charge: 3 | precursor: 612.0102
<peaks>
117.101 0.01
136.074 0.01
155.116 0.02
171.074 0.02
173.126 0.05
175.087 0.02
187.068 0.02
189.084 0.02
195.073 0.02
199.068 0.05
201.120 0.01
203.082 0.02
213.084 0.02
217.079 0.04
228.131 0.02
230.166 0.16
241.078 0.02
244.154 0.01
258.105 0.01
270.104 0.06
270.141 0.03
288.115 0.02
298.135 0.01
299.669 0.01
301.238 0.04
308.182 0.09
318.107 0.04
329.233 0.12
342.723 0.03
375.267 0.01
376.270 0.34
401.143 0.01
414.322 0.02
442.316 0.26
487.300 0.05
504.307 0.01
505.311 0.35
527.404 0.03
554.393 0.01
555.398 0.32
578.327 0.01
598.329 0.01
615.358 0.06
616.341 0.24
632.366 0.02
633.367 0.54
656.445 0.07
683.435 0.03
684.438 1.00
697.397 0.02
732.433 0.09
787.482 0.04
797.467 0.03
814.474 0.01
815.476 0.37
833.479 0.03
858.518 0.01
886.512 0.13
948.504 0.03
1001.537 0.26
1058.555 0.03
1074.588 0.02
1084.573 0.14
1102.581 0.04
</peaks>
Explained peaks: y1 +K[TMT6plex] = 376.270; y2 +E = 505.311; y3 +Q = 633.367; y4 +V = 732.433; y5 +T = 833.479; y6 +D = 948.504; b1 +[TMT6plex]-V = 329.233; b2 +L = 442.316; b3 +I = 555.398; b4 +E = 684.438; b5 +M = 815.476; b6 +A = 886.512; b7 +D = 1001.537; b8 +T = 1102.581; y2-H2O = 487.300; y2-H2O 2+ = 244.154; y3-H2O = 615.358; y3-NH3 = 616.341; y3-H2O 2+ = 308.182; b5-H2O = 797.467; b8-H2O = 1084.573; a1 = 301.238; a2 = 414.322; a3 = 527.404; a4 = 656.445; a5 = 787.482; a6 = 858.518; a8 = 1074.588; int. TV-CO = 173.126; int. MA-CO = 175.087; int. AD = 187.068; int. DT-CO = 189.084; int. DT-H2O = 199.068; int. TV = 201.120; int. MA = 203.082; int. DT = 217.079; int. VQ = 228.131; int. QE = 258.105; int. ADT-H2O = 270.104; int. ADT = 288.115; int. MAD = 318.107; tag ion = 230.166
Assignment: [TMT6plex]-VLIEMADTVQEK[TMT6plex]
Assignment confidence: 99%
Alternative assignments: none close
Matched intensity: 93%
Bonds covered: 11 of 11
From protein: Inactive phospholipase C-like protein 1 (Plcl1, Q3USB7)
Protein's organism: Mus musculus
Stretches of unproven order: none

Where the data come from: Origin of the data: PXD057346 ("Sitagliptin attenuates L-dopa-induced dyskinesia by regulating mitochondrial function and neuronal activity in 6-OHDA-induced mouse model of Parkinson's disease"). The sample originates from Mus musculus. Conditions of this sample: run type: fraction series; material: striatum; mixed conditions: vehicle + L-dopa and sitagliptin + L-dopa; fraction: fraction 01. Proteins were proteolysed with trypsin. Instrument: Orbitrap Exploris 240, HCD.